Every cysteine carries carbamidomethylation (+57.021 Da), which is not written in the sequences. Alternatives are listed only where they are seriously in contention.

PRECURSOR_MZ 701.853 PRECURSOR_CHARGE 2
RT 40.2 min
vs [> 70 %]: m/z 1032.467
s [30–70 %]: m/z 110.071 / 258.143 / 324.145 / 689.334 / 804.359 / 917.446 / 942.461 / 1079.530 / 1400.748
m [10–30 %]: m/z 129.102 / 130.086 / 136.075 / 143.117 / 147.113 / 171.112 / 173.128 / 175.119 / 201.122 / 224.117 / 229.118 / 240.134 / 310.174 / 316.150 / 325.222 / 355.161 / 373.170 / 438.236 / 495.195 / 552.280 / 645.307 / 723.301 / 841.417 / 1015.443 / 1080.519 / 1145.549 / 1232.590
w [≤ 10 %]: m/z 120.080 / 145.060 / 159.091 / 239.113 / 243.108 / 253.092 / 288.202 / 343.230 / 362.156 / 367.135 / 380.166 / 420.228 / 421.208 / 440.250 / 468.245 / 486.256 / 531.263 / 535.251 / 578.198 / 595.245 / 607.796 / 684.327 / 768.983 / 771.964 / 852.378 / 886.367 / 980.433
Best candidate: LGSLDIDHNQYK
Reliability: confident
Alternative assignments: none in contention
Mods: none
Chemical formula: C61H95N17O21
Calculated mass: 1401.6888 Da
Share of listed intensity explained: 67%
Precursor neutral mass: 1401.691 Da
Residues whose order the peaks leave open: none
Annotated peaks: 147.113: y1, 310.174: y2, 438.236: y3, 552.280: y4, 689.334: y5, 804.359: y6, 917.446: y7, 1032.467: y8, 1145.549: y9, 1232.590: y10, 645.307: y11²⁺, 171.112: b2, 258.143: b3, 486.256: b5, 129.102: y1-H2O, 130.086: y1-NH3, 421.208: y3-NH3, 535.251: y4-NH3, 1015.443: y8-NH3, 607.796: y10-H2O²⁺, 240.134: b3-H2O, 468.245: b5-H2O, 143.117: a2, 145.060: GS internal, 173.128: SL-CO internal, 201.122: SL internal, 229.118: LD internal, 243.108: NQ internal, 253.092: DH internal, 316.150: SLD internal, 367.135: DHN internal, 373.170: GSLD internal, 380.166: HNQ internal, 495.195: DHNQ internal, 110.071: imm(H), 136.075: imm(Y)

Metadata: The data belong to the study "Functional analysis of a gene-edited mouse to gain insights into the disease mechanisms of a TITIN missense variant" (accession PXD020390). The sample analysed here came from Mus musculus. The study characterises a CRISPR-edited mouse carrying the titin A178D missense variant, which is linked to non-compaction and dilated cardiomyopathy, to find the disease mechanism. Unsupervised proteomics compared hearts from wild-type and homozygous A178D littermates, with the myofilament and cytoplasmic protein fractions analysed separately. Digestion of the proteins employed trypsin. The instrument used was Q Exactive.